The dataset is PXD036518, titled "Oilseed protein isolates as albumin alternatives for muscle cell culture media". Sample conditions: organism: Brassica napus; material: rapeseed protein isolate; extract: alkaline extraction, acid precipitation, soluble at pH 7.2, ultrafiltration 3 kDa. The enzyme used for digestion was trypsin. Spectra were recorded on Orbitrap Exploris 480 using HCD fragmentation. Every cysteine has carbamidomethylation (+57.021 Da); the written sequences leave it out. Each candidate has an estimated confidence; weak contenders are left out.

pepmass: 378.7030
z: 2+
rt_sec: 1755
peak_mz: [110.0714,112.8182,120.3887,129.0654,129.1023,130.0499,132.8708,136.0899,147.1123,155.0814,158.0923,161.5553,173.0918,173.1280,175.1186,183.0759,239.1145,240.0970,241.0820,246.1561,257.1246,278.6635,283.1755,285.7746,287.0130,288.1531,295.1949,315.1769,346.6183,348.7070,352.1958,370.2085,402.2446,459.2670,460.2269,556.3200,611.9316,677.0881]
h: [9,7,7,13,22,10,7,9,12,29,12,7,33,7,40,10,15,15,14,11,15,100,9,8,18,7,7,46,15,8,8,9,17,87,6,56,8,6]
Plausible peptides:
  EAPGVQR (tentative, 50%)
  EAPGGVAR (doubtful, 15%)
Peak assignments, taking the likeliest candidate: {"278.6635": "y5++", "459.2670": "y4", "556.3200": "y5", "175.1186": "y1", "173.0918": "a2", "155.0814": "int. PG", "402.2446": "y3", "158.0923": "y1-NH3", "183.0759": "b2-H2O"}